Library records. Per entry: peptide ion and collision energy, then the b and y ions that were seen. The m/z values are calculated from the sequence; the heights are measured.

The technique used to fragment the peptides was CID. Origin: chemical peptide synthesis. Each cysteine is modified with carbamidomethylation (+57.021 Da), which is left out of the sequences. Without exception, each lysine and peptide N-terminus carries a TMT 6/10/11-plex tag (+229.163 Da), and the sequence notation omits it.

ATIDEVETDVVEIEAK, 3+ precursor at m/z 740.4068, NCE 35
pico m/z 301.2073, int. 0.030 (b1)
pico m/z 345.2234, int. 0.045 (y4++)
pico m/z 376.2757, int. 1.000 (y1)
pico m/z 402.2550, int. 0.015 (b2)
pico m/z 447.3128, int. 0.836 (y2)
pico m/z 459.2789, int. 0.015 (y6++)
pico m/z 508.8131, int. 0.030 (y7++)
pico m/z 515.3391, int. 0.030 (b3)
pico m/z 576.3555, int. 0.702 (y3)
pico m/z 616.8504, int. 0.030 (y9++)
pico m/z 630.3660, int. 0.060 (b4)
pico m/z 681.3717, int. 0.030 (y10++)
pico m/z 689.4395, int. 0.298 (y4)
pico m/z 730.9059, int. 0.090 (y11++)
pico m/z 759.4086, int. 0.060 (b5)
pico m/z 818.4821, int. 0.239 (y5)
pico m/z 858.4770, int. 0.134 (b6)
pico m/z 917.5505, int. 0.134 (y6)
pico m/z 987.5196, int. 0.075 (b7)
pico m/z 1016.6190, int. 0.015 (y7)
pico m/z 1088.5673, int. 0.060 (b8)
pico m/z 1203.5942, int. 0.105 (b9)
pico m/z 1232.6936, int. 0.015 (y9)
pico m/z 1302.6626, int. 0.134 (b10)
pico m/z 1401.7311, int. 0.134 (b11)

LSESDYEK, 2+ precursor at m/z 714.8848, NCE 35
pico m/z 343.2543, int. 0.170 (b1)
pico m/z 376.2757, int. 0.520 (y1)
pico m/z 430.2863, int. 0.080 (b2)
pico m/z 435.7239, int. 0.020 (y5++)
pico m/z 500.2452, int. 0.030 (y6++)
pico m/z 505.3183, int. 0.100 (y2)
pico m/z 543.7613, int. 0.080 (y7++)
pico m/z 559.3289, int. 0.230 (b3)
pico m/z 646.3609, int. 0.090 (b4)
pico m/z 668.3817, int. 1.000 (y3)
pico m/z 761.3879, int. 0.880 (b5)
pico m/z 783.4086, int. 0.070 (y4)
pico m/z 870.4406, int. 0.240 (y5)
pico m/z 924.4512, int. 0.080 (b6)
pico m/z 999.4832, int. 0.070 (y6)
pico m/z 1053.4938, int. 0.270 (b7)
pico m/z 1086.5153, int. 0.240 (y7)

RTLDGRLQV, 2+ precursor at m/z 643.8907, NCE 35
pico m/z 344.1928, int. 0.040 (y6++)
pico m/z 358.2186, int. 0.020 (b4++)
pico m/z 386.2713, int. 0.050 (b1)
pico m/z 464.7799, int. 0.070 (b6++)
pico m/z 487.3190, int. 0.010 (b2)
pico m/z 521.3220, int. 0.040 (b7++)
pico m/z 572.3515, int. 1.000 (y5)
pico m/z 585.3513, int. 0.340 (b8++)
pico m/z 600.4031, int. 0.030 (b3)
pico m/z 687.3784, int. 0.010 (y6)
pico m/z 715.4300, int. 0.900 (b4)
pico m/z 800.4625, int. 0.020 (y7)
pico m/z 901.5101, int. 0.060 (y8)

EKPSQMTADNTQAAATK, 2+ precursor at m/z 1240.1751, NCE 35
pico m/z 359.2128, int. 0.030 (b1)
pico m/z 376.2757, int. 0.120 (y1)
pico m/z 477.3234, int. 0.210 (y2)
pico m/z 517.2956, int. 0.030 (y8++)
pico m/z 548.3605, int. 0.220 (y3)
pico m/z 619.3976, int. 0.190 (y4)
pico m/z 690.4348, int. 0.180 (y5)
pico m/z 716.4707, int. 0.510 (b2)
pico m/z 723.8868, int. 0.100 (b9++)
pico m/z 780.9083, int. 0.050 (b10++)
pico m/z 813.5234, int. 0.020 (b3)
pico m/z 818.4933, int. 0.090 (y6)
pico m/z 831.4321, int. 0.060 (b11++)
pico m/z 882.4434, int. 0.040 (y15++)
pico m/z 895.4614, int. 0.080 (b12++)
pico m/z 900.5555, int. 0.050 (b4)
pico m/z 919.5410, int. 0.110 (y7)
pico m/z 930.9799, int. 0.140 (b13++)
pico m/z 966.4985, int. 0.150 (b14++)
pico m/z 1002.0170, int. 0.110 (b15++)
pico m/z 1028.6140, int. 0.230 (b5)
pico m/z 1033.5840, int. 0.960 (y8)
pico m/z 1052.5409, int. 0.130 (b16++)
pico m/z 1061.0724, int. 0.610 (y16++)
pico m/z 1148.6108, int. 0.170 (y9)
pico m/z 1159.6545, int. 0.180 (b6)
pico m/z 1219.6479, int. 0.100 (y10)
pico m/z 1260.7023, int. 0.080 (b7)
pico m/z 1320.6957, int. 0.170 (y11)
pico m/z 1331.7394, int. 0.120 (b8)
pico m/z 1446.7662, int. 1.000 (b9)
pico m/z 1451.7362, int. 0.110 (y12)
pico m/z 1560.8092, int. 0.090 (b10)
pico m/z 1579.7947, int. 0.040 (y13)
pico m/z 1661.8569, int. 0.040 (b11)
pico m/z 1666.8268, int. 0.050 (y14)
pico m/z 1763.8795, int. 0.450 (y15)
pico m/z 1789.9155, int. 0.110 (b12)
pico m/z 1860.9526, int. 0.130 (b13)
pico m/z 1931.9897, int. 0.160 (b14)

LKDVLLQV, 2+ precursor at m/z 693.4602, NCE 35
pico m/z 246.1448, int. 0.010 (y2)
pico m/z 343.2543, int. 0.020 (b1)
pico m/z 359.2289, int. 0.030 (y3)
pico m/z 457.8074, int. 0.110 (b4++)
pico m/z 514.3494, int. 0.370 (b5++)
pico m/z 570.8915, int. 0.440 (b6++)
pico m/z 571.3813, int. 0.250 (y5)
pico m/z 634.9208, int. 1.000 (b7++)
pico m/z 700.5121, int. 0.010 (b2)
pico m/z 815.5391, int. 0.080 (b3)
pico m/z 914.6075, int. 0.040 (b4)
pico m/z 1027.6915, int. 0.090 (b5)
pico m/z 1043.6663, int. 0.040 (y7)
pico m/z 1140.7756, int. 0.130 (b6)

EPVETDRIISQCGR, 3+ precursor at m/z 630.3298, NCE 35
pico m/z 232.1404, int. 0.020 (y2)
pico m/z 359.2128, int. 0.320 (b1)
pico m/z 360.6765, int. 0.040 (y6++)
pico m/z 392.1711, int. 0.040 (y3)
pico m/z 456.2656, int. 0.030 (b2)
pico m/z 495.2691, int. 0.970 (y8++)
pico m/z 520.2296, int. 0.080 (y4)
pico m/z 528.7798, int. 0.370 (b7++)
pico m/z 552.7826, int. 0.030 (y9++)
pico m/z 555.3340, int. 0.180 (b3)
pico m/z 585.3218, int. 0.080 (b8++)
pico m/z 603.3064, int. 0.960 (y10++)
pico m/z 607.2617, int. 0.270 (y5)
pico m/z 641.8638, int. 0.150 (b9++)
pico m/z 667.8277, int. 0.030 (y11++)
pico m/z 684.3766, int. 0.380 (b4)
pico m/z 685.3799, int. 0.190 (b10++)
pico m/z 717.3619, int. 0.020 (y12++)
pico m/z 720.3458, int. 0.240 (y6)
pico m/z 749.4092, int. 0.170 (b11++)
pico m/z 765.8883, int. 1.000 (y13++)
pico m/z 785.4243, int. 0.050 (b5)
pico m/z 829.4245, int. 0.110 (b12++)
pico m/z 833.4298, int. 0.260 (y7)
pico m/z 857.9352, int. 0.180 (b13++)
pico m/z 900.4512, int. 0.390 (b6)
pico m/z 989.5309, int. 0.010 (y8)

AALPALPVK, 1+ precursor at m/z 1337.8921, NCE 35
pico m/z 372.2444, int. 0.030 (b2)
pico m/z 376.2757, int. 0.030 (y1)
pico m/z 475.3441, int. 0.010 (y2)
pico m/z 485.3285, int. 0.350 (b3)
pico m/z 572.3969, int. 0.680 (y3)
pico m/z 582.3813, int. 0.050 (b4)
pico m/z 653.4184, int. 0.390 (b5)
pico m/z 685.4810, int. 0.170 (y4)
pico m/z 756.5181, int. 0.020 (y5)
pico m/z 766.5024, int. 0.800 (b6)
pico m/z 853.5709, int. 1.000 (y6)
pico m/z 863.5552, int. 0.030 (b7)
pico m/z 962.6236, int. 0.220 (b8)
pico m/z 966.6549, int. 0.170 (y7)
pico m/z 1037.6920, int. 0.180 (y8)

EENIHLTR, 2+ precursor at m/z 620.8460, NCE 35
pico m/z 175.1190, int. 0.036 (y1)
pico m/z 276.1666, int. 0.055 (y2)
pico m/z 359.2128, int. 0.164 (b1)
pico m/z 389.2507, int. 0.055 (y3)
pico m/z 426.7243, int. 0.436 (b5++)
pico m/z 483.2663, int. 0.236 (b6++)
pico m/z 488.2554, int. 0.200 (b2)
pico m/z 526.3096, int. 0.164 (y4)
pico m/z 533.7902, int. 0.255 (b7++)
pico m/z 602.2983, int. 0.436 (b3)
pico m/z 639.3937, int. 0.218 (y5)
pico m/z 715.3824, int. 0.582 (b4)
pico m/z 753.4366, int. 0.255 (y6)
pico m/z 852.4413, int. 0.309 (b5)
pico m/z 882.4792, int. 0.164 (y7)
pico m/z 965.5254, int. 1.000 (b6)
pico m/z 1066.5730, int. 0.200 (b7)

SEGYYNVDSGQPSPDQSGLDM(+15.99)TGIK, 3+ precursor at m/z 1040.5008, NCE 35
pico m/z 376.2757, int. 0.224 (y1)
pico m/z 489.3598, int. 0.034 (y2)
pico m/z 546.3813, int. 0.103 (y3)
pico m/z 647.4290, int. 0.103 (y4)
pico m/z 647.8474, int. 0.052 (y10++)
pico m/z 666.3297, int. 0.069 (b4)
pico m/z 753.8872, int. 0.741 (y12++)
pico m/z 794.4644, int. 0.155 (y5)
pico m/z 797.4032, int. 0.017 (y13++)
pico m/z 829.3929, int. 0.086 (b5)
pico m/z 845.9296, int. 1.000 (y14++)
pico m/z 909.4913, int. 0.172 (y6)
pico m/z 909.9589, int. 0.086 (y15++)
pico m/z 938.4696, int. 0.121 (y16++)
pico m/z 943.4359, int. 0.103 (b6)
pico m/z 981.9857, int. 0.224 (y17++)
pico m/z 1022.5754, int. 0.414 (y7)
pico m/z 1079.5968, int. 0.155 (y8)
pico m/z 1146.0548, int. 0.052 (y20++)
pico m/z 1157.5312, int. 0.172 (b8)
pico m/z 1166.6288, int. 0.103 (y9)
pico m/z 1244.5632, int. 0.086 (b9)
pico m/z 1294.6874, int. 0.086 (y10)
pico m/z 1301.5847, int. 0.069 (b10)
pico m/z 1309.1180, int. 0.034 (y22++)
pico m/z 1337.6288, int. 0.017 (y23++)
pico m/z 1409.7144, int. 0.034 (y11)
pico m/z 1429.6433, int. 0.759 (b11)
pico m/z 1506.7671, int. 0.241 (y12)
pico m/z 1593.7992, int. 0.017 (y13)
pico m/z 1613.7281, int. 0.172 (b13)
pico m/z 1690.8519, int. 0.155 (y14)